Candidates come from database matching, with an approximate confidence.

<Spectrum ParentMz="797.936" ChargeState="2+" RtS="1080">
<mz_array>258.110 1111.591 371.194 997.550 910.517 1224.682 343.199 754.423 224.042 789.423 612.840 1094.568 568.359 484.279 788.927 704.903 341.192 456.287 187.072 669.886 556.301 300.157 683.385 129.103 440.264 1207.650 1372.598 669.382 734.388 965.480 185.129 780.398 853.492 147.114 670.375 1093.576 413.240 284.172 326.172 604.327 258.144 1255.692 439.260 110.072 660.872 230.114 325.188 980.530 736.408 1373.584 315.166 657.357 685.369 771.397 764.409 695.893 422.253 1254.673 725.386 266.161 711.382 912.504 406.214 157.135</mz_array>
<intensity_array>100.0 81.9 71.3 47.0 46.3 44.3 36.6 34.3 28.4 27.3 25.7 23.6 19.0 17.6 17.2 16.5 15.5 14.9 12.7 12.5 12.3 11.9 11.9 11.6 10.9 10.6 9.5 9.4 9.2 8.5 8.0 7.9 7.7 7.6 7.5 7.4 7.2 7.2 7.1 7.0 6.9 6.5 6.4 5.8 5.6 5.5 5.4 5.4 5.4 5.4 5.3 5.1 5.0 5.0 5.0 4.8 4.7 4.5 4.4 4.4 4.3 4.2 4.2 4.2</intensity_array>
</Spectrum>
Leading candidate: ADALLNSGVADKVGHK
ID confidence: secure, 99%
Close rivals: none
Molecular formula: C68H115N21O23; Calculated monoisotopic mass: 1593.8475 Da; Backbone bonds with an ion: 14 of 15; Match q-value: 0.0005; Termini: one end was not made by the enzyme; Order not shown by the fragments: A1-D2
Fragment annotation: b_3 (258.110); y_11 (1111.591); b_4 (371.194); y_10 (997.550); y_9 (910.517); y_12 (1224.682); a_4 (343.199); y_7 (754.423); precursor-NH3(2+) (789.423); y_12(2+) (612.840); y_11-NH3 (1094.568); y_5 (568.359); b_5 (484.279); precursor-H2O(2+) (788.927); y_14(2+) (704.903); y_3 (341.192); a_5 (456.287); b_2 (187.072); y_13(2+) M+1 (669.886); y_11(2+) (556.301); internal DAL (300.157); y_6 (683.385); y_1-H2O (129.103); y_4 (440.264); y_12-NH3 (1207.650); y_13(2+) (669.382); internal AL (185.129); y_8 (853.492); y_1 (147.114); y_11-H2O (1093.576); internal DALL (413.240); y_2 (284.172); y_12-NH3(2+) (604.327); immonium H (110.072); y_13-NH3(2+) (660.872); a_3 (230.114); y_7-H2O (736.408); internal LNS (315.166); y_14-H2O(2+) (695.893); y_4-H2O (422.253); b_13 (1254.673); y_2-H2O (266.161); internal AL-CO (157.135)

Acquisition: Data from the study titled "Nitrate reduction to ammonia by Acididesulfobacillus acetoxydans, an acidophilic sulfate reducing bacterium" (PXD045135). The sample analysed here came from Acididesulfobacillus acetoxydans. Acididesulfobacillus acetoxydans, an acidophilic sulfate reducer, was grown with nitrate or sulfate as electron acceptor to find enzymes of dissimilatory nitrate reduction to ammonium. Comparative proteomics of four biological replicates per condition was performed. Conditions of this sample: strain: DSM 29876; material: cells; medium: anoxic basal medium with glycerol and yeast extract; time: mid-exponential phase; treatment: nitrate as electron acceptor (20 mM nitrate). Proteolysis: trypsin. Measured on Orbitrap Exploris 480 (HCD).